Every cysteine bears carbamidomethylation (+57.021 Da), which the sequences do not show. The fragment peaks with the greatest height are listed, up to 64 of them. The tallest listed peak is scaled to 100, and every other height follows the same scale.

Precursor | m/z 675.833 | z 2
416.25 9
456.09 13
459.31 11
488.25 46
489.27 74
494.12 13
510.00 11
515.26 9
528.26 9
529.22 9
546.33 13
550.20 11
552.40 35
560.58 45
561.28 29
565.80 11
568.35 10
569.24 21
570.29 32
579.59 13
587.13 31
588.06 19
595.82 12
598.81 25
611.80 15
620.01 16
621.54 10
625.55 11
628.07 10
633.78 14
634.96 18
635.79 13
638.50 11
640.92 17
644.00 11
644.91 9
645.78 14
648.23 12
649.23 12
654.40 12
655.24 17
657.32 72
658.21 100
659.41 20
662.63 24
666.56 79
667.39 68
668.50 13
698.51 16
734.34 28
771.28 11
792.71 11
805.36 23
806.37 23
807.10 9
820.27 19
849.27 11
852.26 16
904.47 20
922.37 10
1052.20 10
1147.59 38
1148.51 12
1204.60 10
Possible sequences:
  SETEVANGM[Oxidation]VLGK, 0.99
PTMs: oxidation on M9
Elemental formula: C55H95N15O22S
Calculated monoisotopic mass: 1349.6497 Da
Share of listed intensity explained: 18%
Bond coverage: 6 of 12
Protein match: SMP-30/Gluconolactonase/LRE-like region domain-containing protein (KP509_20G049800, A0A8T2SF65)
Protein positions: 98-110
Taxon: Ceratopteris richardii
Observed mass: 1349.651 Da
Residues whose order the peaks leave open: S1-E4, N7-M9, V10-L11
Peak annotations:
416.25 9 y4
456.09 13 unknown
459.31 11 unknown
488.25 46 unknown
489.27 74 unknown
494.12 13 unknown
510.00 11 unknown
515.26 9 unknown
528.26 9 b5-H2O
529.22 9 unknown
546.33 13 b5 or y5-NH3
550.20 11 unknown
552.40 35 unknown
560.58 45 unknown
561.28 29 unknown
565.80 11 unknown
568.35 10 unknown
569.24 21 unknown
570.29 32 unknown
579.59 13 unknown
587.13 31 unknown
588.06 19 unknown
595.82 12 unknown
598.81 25 unknown
611.80 15 unknown
620.01 16 unknown
621.54 10 unknown
625.55 11 unknown
628.07 10 unknown
633.78 14 unknown
634.96 18 unknown
635.79 13 unknown
638.50 11 unknown
640.92 17 unknown
644.00 11 unknown
644.91 9 unknown
645.78 14 unknown
648.23 12 unknown
649.23 12 unknown
654.40 12 unknown
655.24 17 unknown
657.32 72 unknown
658.21 100 unknown
659.41 20 unknown
662.63 24 unknown
666.56 79 prec-H2O 2+
667.39 68 unknown
668.50 13 unknown
698.51 16 unknown
734.34 28 y7
771.28 11 b8-NH3
792.71 11 unknown
805.36 23 y8
806.37 23 unknown
807.10 9 unknown
820.27 19 unknown
849.27 11 unknown
852.26 16 unknown
904.47 20 y9
922.37 10 unknown
1052.20 10 unknown
1147.59 38 b11
1148.51 12 b11 isotope
1204.60 10 b12

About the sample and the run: Taxon: Ceratopteris richardii. Sample conditions: run type: fraction series; material: frond extract; extract: native extract, size exclusion chromatography. Digestion protease: trypsin. Analysis was carried out on Orbitrap Fusion. MS2 resolution: low (0.5 m/z tolerance).